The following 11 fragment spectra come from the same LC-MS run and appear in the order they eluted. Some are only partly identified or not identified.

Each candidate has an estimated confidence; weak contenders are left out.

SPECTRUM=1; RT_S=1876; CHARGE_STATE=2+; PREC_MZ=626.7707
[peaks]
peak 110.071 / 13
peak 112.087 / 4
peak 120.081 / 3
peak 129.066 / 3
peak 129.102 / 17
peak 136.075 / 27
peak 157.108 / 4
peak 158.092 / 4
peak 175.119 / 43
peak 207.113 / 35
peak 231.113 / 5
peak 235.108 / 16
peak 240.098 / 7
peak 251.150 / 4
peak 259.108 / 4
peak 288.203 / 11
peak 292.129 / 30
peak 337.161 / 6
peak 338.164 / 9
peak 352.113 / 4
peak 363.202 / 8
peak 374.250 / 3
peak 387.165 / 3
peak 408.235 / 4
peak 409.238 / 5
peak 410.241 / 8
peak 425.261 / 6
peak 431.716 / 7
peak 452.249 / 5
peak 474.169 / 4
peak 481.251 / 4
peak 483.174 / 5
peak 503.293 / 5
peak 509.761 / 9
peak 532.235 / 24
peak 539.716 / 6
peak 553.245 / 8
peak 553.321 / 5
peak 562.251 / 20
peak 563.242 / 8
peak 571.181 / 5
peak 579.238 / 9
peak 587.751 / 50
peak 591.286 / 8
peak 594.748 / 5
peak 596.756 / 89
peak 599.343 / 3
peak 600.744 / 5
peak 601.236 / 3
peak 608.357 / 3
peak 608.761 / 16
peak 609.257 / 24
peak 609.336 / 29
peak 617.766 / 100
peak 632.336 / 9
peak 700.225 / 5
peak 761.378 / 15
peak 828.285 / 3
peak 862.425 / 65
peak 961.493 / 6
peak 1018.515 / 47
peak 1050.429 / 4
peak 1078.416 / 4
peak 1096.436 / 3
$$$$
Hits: {"EFQQEQHLR with a calcium ion in place of two protons (+37.947 Da); the site is not settled": "very weak"}
Fragment assignments: {"617.77": "prec-H2O++", "175.12": "y1", "110.07": "imm(H)", "288.20": "y2", "425.26": "y3", "539.72": "b8++", "483.17": "b7++", "571.18": "b4", "553.32": "y4", "700.23": "b5", "1078.42": "b8", "157.11": "y1-H2O", "112.09": "imm(R-NH3)", "1050.43": "a8", "474.17": "b7-H2O++", "408.24": "y3-NH3", "158.09": "y1-NH3", "120.08": "imm(F)", "828.29": "b6"}

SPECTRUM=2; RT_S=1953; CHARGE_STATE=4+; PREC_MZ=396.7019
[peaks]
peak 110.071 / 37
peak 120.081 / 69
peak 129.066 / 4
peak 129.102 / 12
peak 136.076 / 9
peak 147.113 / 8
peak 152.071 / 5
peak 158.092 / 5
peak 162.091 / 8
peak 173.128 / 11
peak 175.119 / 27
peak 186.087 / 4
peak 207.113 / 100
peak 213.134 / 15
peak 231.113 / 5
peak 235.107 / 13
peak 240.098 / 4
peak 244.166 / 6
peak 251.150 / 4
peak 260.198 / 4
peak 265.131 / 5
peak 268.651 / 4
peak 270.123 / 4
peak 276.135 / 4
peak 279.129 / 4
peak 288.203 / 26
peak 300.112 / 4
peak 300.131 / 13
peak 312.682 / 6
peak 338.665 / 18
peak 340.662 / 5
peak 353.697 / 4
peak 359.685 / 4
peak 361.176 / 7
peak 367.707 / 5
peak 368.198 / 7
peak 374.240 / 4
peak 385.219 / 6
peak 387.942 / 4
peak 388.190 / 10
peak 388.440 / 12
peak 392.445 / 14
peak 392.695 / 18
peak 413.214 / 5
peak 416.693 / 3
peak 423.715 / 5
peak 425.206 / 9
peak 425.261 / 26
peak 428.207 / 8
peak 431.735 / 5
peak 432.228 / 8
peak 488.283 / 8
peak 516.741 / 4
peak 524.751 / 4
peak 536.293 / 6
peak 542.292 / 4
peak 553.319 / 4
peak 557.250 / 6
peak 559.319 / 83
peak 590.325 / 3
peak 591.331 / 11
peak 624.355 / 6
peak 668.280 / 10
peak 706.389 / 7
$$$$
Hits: {"C[+39.9949]RKEFQQAQHLR": "moderate"}
Fragment assignments: {"120.08": "imm(F)", "110.07": "imm(H)", "175.12": "y1", "425.26": "y3", "288.20": "y2", "392.70": "prec-NH3++++ iso1", "213.13": "y3++", "392.45": "prec-NH3++++", "432.23": "y7-NH3++", "428.21": "b3", "368.20": "y6-NH3++", "624.36": "y5", "557.25": "b4", "536.29": "y4-NH3", "312.68": "y5++", "158.09": "y1-NH3", "553.32": "y4", "300.11": "b2", "270.12": "b4-H2O++", "279.13": "b4++", "268.65": "y4-NH3++", "416.69": "b6++"}

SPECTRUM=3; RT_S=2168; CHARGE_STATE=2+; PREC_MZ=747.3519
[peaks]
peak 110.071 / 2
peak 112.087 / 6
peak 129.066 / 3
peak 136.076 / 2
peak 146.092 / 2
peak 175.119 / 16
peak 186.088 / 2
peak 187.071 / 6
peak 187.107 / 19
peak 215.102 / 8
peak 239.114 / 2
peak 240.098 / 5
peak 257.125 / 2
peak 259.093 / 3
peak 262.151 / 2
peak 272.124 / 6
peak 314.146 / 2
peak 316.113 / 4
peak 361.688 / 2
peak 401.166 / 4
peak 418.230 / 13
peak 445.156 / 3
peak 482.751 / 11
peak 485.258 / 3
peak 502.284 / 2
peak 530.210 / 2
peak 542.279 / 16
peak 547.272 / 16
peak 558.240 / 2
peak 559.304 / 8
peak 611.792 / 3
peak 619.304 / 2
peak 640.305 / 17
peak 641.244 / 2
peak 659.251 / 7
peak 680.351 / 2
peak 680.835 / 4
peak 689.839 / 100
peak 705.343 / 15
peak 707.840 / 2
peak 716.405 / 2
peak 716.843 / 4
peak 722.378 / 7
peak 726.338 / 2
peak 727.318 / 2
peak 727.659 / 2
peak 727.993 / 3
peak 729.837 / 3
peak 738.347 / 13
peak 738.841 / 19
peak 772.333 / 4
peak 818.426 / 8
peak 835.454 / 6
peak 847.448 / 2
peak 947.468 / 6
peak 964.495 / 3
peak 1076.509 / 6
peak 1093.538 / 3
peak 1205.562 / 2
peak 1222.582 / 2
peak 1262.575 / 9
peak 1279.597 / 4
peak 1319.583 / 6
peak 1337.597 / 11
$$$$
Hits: {"DVGEEELYGGGGRR": "moderate"}
Fragment assignments: {"689.84": "y13++", "738.84": "prec-NH3++", "187.11": "a2", "640.31": "y12++", "542.28": "y6-NH3", "175.12": "y1", "547.27": "y10++", "705.34": "y7-NH3", "738.35": "prec-H2O++", "418.23": "y8++", "482.75": "y9++", "1262.58": "y12-NH3", "818.43": "y8-NH3", "215.10": "b2", "559.30": "y6", "659.25": "b6", "272.12": "b3", "835.45": "y8", "947.47": "y9-NH3", "1319.58": "b13", "112.09": "imm(R-NH3)", "187.07": "internal-GE", "1076.51": "y10-NH3", "401.17": "b4", "680.84": "y13-H2O++", "316.11": "internal-GEE", "1279.60": "y12", "772.33": "b7", "485.26": "y5-NH3", "259.09": "internal-EE", "964.50": "y9", "1093.54": "y10", "611.79": "y11++", "445.16": "internal-GEEE", "641.24": "b6-H2O", "530.21": "b5", "361.69": "y7++", "1205.56": "y11-NH3", "502.28": "y5", "136.08": "imm(Y)", "1222.58": "y11"}

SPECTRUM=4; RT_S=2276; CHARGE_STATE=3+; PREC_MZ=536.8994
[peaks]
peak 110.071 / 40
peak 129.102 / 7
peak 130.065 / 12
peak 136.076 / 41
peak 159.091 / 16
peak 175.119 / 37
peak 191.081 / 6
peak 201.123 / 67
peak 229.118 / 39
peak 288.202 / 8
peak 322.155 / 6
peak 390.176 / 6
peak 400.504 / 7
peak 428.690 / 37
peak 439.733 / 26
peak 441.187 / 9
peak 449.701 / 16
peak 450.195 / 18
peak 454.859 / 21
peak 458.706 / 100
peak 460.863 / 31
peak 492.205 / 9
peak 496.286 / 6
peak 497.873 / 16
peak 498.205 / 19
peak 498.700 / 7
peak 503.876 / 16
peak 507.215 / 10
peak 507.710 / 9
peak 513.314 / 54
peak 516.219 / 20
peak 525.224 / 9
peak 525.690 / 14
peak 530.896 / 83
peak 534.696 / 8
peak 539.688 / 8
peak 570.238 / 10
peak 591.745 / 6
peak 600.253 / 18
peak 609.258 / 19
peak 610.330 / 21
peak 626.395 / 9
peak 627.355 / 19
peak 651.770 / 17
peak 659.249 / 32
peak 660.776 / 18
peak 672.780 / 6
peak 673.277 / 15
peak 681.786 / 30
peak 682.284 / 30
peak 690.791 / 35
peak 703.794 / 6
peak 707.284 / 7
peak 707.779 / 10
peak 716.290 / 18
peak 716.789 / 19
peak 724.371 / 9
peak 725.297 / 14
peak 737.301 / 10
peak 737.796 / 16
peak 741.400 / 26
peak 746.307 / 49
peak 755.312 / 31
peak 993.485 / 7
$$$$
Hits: {"VEYWDHNNPQIR with a calcium ion in place of two protons (+37.947 Da); the site is not settled": "strong"}
Fragment assignments: {"530.90": "prec-H2O+++", "201.12": "a2", "513.31": "y4", "746.31": "y11-H2O++", "136.08": "imm(Y)", "110.07": "imm(H)", "229.12": "b2", "175.12": "y1", "690.79": "y10++", "460.86": "y10+++", "755.31": "y11++", "682.28": "y10-NH3++", "681.79": "y10-H2O++", "439.73": "y7++", "741.40": "y6", "610.33": "y5-NH3", "516.22": "y8++", "627.36": "y5", "609.26": "y9++", "600.25": "y9-H2O++", "503.88": "y11+++", "159.09": "imm(W)", "507.22": "y8-H2O++", "724.37": "y6-NH3", "507.71": "y8-NH3++", "539.69": "b8-H2O++", "288.20": "y2", "496.29": "y4-NH3"}

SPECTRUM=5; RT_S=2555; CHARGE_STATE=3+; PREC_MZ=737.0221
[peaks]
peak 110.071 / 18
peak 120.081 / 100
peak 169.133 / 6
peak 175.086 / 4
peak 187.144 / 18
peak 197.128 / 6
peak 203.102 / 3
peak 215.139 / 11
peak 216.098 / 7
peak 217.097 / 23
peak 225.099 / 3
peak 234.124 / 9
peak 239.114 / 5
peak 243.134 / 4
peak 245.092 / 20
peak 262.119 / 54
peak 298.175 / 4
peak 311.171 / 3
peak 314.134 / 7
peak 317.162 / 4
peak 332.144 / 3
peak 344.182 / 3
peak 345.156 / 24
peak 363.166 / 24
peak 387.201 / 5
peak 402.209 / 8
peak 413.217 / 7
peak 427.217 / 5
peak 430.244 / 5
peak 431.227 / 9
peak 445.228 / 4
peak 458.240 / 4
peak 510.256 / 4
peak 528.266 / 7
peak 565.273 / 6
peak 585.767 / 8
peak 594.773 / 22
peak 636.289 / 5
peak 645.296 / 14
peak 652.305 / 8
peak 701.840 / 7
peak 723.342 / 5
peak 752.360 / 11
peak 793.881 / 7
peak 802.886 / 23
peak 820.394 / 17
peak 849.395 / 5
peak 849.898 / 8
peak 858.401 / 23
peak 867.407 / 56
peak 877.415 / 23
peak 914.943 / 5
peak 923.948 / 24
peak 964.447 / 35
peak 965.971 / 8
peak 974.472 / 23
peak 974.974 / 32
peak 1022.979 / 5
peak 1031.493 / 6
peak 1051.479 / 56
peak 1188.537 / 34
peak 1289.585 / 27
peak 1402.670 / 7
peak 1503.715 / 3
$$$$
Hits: {"FNTIETTLTHSSGPASYGGP[+15.9949]R": "moderate"}
Fragment assignments: {"120.08": "imm(F)", "1051.48": "y11", "867.41": "y17++", "262.12": "b2", "964.45": "y10", "1188.54": "y12", "974.97": "y19++ iso1", "1289.59": "y13", "363.17": "b3", "923.95": "y18++", "345.16": "b3-H2O", "858.40": "y17-H2O++", "802.89": "y16++", "974.47": "y19++", "877.42": "y9", "594.77": "y12++", "245.09": "b2-NH3", "110.07": "imm(H)", "187.14": "internal-TI-CO", "820.39": "y8", "645.30": "y13++", "752.36": "y15++", "215.14": "internal-TI", "234.12": "a2", "585.77": "y12-H2O++", "652.31": "y6", "402.21": "y4", "701.84": "y14++", "793.88": "y16-H2O++", "314.13": "internal-ETT-H2O", "216.10": "internal-NT", "1402.67": "y14", "1031.49": "y20++", "197.13": "internal-TI-H2O", "565.27": "y5", "239.11": "internal-TH", "914.94": "y18-H2O++", "1022.98": "y20-NH3++", "636.29": "y13-H2O++", "723.34": "y7", "445.23": "internal-TIET", "243.13": "internal-IE", "458.24": "b4-H2O", "332.14": "internal-ETT", "344.18": "internal-TIE", "1503.72": "y15", "203.10": "internal-TT", "225.10": "internal-HS"}

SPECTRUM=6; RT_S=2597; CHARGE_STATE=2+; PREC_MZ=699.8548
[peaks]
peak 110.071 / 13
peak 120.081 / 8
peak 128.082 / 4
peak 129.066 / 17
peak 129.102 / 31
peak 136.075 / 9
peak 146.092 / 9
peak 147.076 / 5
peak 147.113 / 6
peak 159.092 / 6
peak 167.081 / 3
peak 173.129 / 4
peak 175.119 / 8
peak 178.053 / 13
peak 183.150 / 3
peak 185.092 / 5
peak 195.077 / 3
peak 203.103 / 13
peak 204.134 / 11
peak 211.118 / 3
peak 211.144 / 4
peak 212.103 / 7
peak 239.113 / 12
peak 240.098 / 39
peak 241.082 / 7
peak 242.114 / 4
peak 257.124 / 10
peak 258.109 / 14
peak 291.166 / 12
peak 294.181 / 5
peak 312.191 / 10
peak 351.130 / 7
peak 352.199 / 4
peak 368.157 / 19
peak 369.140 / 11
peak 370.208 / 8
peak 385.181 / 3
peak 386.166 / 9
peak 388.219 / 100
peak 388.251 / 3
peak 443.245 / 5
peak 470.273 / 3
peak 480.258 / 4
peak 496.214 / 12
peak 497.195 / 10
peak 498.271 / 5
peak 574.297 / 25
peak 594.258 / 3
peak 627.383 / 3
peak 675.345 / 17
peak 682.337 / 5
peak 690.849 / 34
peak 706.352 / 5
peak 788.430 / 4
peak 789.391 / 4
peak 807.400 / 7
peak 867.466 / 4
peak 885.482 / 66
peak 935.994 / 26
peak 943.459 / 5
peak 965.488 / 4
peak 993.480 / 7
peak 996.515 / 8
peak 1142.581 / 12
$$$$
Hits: {"EQQQPLTWPSGK": "very strong"}
Molecular formula: C62H95N17O20; Monoisotopic mass: 1397.6939 Da; Peptide ends: one end was not made by the enzyme
Fragment assignments: {"388.22": "y4", "885.48": "y8", "240.10": "b2-H2O", "690.85": "prec-H2O++", "129.10": "y1-H2O", "574.30": "y5", "368.16": "b3-H2O", "675.35": "y6", "258.11": "b2", "496.21": "b4-H2O", "291.17": "y3", "204.13": "y2", "369.14": "b3-NH3", "257.12": "internal-QQ", "497.20": "b4-NH3", "312.19": "internal-PLT", "386.17": "b3", "996.52": "y9-NH3", "370.21": "y4-H2O", "807.40": "b7-H2O", "993.48": "b8-H2O", "241.08": "b2-NH3", "147.11": "y1", "159.09": "imm(W)", "185.09": "internal-PS", "443.25": "y8++", "706.35": "b6-H2O", "498.27": "y9-H2O++", "294.18": "internal-PLT-H2O", "788.43": "y7", "211.14": "internal-PL", "867.47": "y8-H2O", "242.11": "internal-PSG", "167.08": "internal-PS-H2O", "183.15": "internal-PL-CO", "385.18": "internal-QQQ"}

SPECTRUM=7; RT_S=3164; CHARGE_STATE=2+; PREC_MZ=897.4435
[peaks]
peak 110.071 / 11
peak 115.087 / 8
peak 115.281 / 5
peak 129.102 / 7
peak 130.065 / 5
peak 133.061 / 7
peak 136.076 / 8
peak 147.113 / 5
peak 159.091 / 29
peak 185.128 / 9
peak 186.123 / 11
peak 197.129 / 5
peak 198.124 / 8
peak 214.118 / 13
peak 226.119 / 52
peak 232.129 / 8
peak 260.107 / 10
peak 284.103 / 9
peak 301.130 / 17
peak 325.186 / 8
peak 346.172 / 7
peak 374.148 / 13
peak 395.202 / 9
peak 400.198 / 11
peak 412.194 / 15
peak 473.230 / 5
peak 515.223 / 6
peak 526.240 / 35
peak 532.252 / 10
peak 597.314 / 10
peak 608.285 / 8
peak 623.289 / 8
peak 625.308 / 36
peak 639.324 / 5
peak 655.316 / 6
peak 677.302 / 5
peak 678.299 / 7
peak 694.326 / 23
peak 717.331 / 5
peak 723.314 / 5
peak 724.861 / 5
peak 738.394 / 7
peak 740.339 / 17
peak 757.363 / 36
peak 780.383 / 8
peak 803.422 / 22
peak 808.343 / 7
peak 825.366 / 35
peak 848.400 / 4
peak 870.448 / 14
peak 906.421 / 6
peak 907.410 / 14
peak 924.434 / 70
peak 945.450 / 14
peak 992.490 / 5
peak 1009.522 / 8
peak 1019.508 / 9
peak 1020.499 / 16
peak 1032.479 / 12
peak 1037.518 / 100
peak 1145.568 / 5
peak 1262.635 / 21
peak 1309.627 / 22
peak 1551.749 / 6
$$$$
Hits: {"GSIHNNAMVLPQWNVN": "very strong"}
Molecular formula: C78H120N24O23S; Monoisotopic mass: 1792.8679 Da; Peptide ends: one end was not made by the enzyme
Fragment assignments: {"1037.52": "b10", "924.43": "b9", "226.12": "internal-PQ", "625.31": "internal-PQWNV", "757.36": "y6", "825.37": "b8", "526.24": "internal-PQWN", "159.09": "imm(W)", "694.33": "b7", "1262.64": "b12", "301.13": "internal-WN", "740.34": "y6-NH3", "1020.50": "b10-NH3", "870.45": "y7", "907.41": "b9-NH3", "214.12": "y2-H2O", "400.20": "internal-WNV", "110.07": "imm(H)", "532.25": "y4", "1019.51": "b10-H2O", "395.20": "b4", "198.12": "internal-PQ-CO", "623.29": "b6", "232.13": "y2", "1009.52": "a10", "808.34": "b8-NH3", "133.06": "y1", "346.17": "y3", "906.42": "b9-H2O", "515.22": "y4-NH3", "724.86": "b13++", "677.30": "b7-NH3"}

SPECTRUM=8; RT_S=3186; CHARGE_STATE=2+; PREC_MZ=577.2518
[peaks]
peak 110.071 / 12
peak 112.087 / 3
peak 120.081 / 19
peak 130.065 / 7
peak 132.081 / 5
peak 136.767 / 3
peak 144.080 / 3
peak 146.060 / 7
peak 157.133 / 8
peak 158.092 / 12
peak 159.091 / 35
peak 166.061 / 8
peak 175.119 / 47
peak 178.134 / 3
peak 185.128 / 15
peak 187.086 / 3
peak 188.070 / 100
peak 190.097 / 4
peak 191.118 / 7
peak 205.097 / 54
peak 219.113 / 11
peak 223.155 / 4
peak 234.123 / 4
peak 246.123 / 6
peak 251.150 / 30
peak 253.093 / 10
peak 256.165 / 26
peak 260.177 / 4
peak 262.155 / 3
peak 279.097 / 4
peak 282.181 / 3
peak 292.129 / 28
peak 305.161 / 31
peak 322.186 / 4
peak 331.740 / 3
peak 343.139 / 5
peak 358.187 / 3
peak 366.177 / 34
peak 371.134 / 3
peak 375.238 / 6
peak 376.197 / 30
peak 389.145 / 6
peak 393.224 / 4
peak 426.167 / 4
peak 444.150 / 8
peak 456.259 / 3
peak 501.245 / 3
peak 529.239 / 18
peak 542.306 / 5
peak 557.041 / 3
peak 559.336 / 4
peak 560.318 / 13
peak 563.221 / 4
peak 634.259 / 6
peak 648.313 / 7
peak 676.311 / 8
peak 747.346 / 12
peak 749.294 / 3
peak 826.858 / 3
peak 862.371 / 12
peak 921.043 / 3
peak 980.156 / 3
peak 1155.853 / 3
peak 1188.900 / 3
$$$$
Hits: {"LHDYFADSW": "very strong"}
Molecular formula: C55H68N12O16; Monoisotopic mass: 1152.4876 Da; Peptide ends: one end was not made by the enzyme
Fragment assignments: {"205.10": "y1", "159.09": "imm(W)", "366.18": "b3", "251.15": "b2", "292.13": "y2", "120.08": "imm(F)", "529.24": "b4", "747.35": "b6", "110.07": "imm(H)", "862.37": "b7", "676.31": "b5", "648.31": "a5", "389.15": "y3-H2O", "223.16": "a2", "426.17": "internal-DYF", "563.22": "internal-HDYF", "501.25": "a4", "187.09": "y1-H2O"}

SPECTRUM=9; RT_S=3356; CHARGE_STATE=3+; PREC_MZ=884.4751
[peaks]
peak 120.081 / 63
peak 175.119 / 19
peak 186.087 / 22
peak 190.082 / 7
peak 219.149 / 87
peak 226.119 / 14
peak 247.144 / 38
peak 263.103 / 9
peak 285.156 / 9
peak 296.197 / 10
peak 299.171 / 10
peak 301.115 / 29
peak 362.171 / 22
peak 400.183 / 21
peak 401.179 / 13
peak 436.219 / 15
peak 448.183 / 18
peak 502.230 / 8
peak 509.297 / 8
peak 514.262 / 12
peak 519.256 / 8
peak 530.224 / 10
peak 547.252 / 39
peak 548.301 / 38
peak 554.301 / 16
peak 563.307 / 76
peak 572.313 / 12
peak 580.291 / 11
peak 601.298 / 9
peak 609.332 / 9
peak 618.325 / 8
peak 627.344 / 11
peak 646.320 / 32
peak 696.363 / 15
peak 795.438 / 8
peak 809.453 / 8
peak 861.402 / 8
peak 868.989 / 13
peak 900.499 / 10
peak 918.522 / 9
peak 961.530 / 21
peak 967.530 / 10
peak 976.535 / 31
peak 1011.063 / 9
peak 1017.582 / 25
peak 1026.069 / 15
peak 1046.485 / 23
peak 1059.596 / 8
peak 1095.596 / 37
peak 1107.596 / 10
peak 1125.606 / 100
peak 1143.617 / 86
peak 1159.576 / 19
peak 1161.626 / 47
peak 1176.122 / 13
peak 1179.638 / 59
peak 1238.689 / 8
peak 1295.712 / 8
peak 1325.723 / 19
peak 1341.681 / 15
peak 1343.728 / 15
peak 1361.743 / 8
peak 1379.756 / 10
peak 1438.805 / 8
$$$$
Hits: {"VFDGQVSQGQLLSIPQGFSVVK[+162.0528]R": "weak"}
Fragment assignments: {"219.15": "a2", "120.08": "imm(F)", "1179.64": "y9", "1161.63": "y9-H2O", "547.25": "b5", "247.14": "b2", "646.32": "b6", "301.12": "internal-DGQ", "1046.49": "b10", "362.17": "b3", "400.18": "internal-DGQV", "175.12": "y1", "1159.58": "b11", "448.18": "internal-FDGQ", "1341.68": "b13-H2O", "401.18": "b4-H2O", "530.22": "b5-NH3", "299.17": "internal-GQL", "1379.76": "y11", "285.16": "internal-GQV", "618.33": "a6", "1361.74": "y11-H2O", "519.26": "a5"}

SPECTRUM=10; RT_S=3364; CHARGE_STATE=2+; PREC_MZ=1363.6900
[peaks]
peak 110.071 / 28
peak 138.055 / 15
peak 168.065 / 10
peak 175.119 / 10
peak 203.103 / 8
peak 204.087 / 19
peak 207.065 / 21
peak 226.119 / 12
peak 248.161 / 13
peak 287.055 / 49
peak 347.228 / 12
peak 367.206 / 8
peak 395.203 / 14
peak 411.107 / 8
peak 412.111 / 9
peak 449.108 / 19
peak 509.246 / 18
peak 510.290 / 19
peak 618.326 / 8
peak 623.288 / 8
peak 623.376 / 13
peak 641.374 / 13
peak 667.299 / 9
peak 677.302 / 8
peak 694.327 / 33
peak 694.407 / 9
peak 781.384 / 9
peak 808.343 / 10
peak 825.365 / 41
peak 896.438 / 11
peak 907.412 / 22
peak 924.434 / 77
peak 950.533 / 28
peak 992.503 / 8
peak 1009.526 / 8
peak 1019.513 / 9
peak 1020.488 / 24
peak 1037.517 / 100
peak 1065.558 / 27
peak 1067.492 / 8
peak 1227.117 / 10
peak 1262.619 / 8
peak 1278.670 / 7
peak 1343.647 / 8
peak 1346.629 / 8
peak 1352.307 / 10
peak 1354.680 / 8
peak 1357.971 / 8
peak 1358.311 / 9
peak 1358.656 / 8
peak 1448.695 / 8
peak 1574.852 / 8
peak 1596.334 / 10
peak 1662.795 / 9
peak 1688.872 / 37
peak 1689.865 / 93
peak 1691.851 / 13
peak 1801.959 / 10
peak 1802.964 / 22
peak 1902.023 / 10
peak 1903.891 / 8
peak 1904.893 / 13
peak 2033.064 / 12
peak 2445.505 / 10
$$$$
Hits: {"GSIHNNAMVLPQWNVN[+0.9840]ANAALYVTK": "strong"}
Molecular formula: C121H188N34O36S; Monoisotopic mass: 2725.3646 Da
Fragment assignments: {"1037.52": "b10", "1689.87": "y15", "924.43": "b9", "825.37": "b8", "694.33": "b7", "950.53": "y9", "110.07": "imm(H)", "1065.56": "y10", "1020.49": "b10-NH3", "907.41": "b9-NH3", "510.29": "y4", "509.25": "b5", "395.20": "b4", "248.16": "y2", "623.38": "y5", "226.12": "internal-PQ", "347.23": "y3", "2033.06": "y18", "896.44": "a9", "808.34": "b8-NH3", "1902.02": "y17", "1019.51": "b10-H2O", "694.41": "y6", "623.29": "b6", "1354.68": "prec-H2O++", "1262.62": "b12", "677.30": "b7-NH3", "367.21": "a4", "1448.70": "b13", "1009.53": "a10", "1278.67": "y12"}

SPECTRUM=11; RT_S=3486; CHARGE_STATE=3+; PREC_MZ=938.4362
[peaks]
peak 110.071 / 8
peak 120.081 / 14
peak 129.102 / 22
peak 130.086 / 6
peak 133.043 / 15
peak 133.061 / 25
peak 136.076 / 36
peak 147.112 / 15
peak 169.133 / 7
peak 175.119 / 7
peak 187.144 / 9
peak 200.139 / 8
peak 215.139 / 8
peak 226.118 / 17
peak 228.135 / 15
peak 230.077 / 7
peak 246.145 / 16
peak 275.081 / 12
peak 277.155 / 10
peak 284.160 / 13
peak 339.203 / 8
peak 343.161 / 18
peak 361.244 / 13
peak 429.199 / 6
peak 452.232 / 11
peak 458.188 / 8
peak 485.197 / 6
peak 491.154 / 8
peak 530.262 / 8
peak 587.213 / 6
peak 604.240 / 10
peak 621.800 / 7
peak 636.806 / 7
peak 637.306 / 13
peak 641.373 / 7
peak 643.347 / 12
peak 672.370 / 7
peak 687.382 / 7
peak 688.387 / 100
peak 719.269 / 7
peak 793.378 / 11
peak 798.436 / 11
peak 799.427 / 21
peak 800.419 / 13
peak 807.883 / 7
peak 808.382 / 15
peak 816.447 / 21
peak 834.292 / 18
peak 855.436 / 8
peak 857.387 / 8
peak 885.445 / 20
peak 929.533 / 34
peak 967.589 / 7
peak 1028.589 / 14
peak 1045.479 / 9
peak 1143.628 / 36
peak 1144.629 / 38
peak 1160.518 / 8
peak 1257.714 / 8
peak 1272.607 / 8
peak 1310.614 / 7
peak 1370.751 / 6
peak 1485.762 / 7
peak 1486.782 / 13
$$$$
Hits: {"C[+57.0215]TDNLDDPSNADVYKPQLGYISTLN": "strong"}
Molecular formula: C120H185N31O45S; Monoisotopic mass: 2812.2862 Da; Peptide ends: one end was not made by the enzyme
Fragment assignments: {"136.08": "imm(Y)", "133.06": "y1", "834.29": "b7", "246.15": "y2", "228.14": "y2-H2O", "133.04": "a1", "604.24": "b5", "491.15": "b4", "719.27": "b6", "587.21": "b5-NH3"}

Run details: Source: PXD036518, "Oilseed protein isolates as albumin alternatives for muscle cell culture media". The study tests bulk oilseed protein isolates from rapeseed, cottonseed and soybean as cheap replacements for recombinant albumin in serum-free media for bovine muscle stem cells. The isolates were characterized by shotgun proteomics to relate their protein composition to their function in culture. For digestion, trypsin was used. Fragmentation was carried out by HCD, with Orbitrap Exploris 480 as the instrument.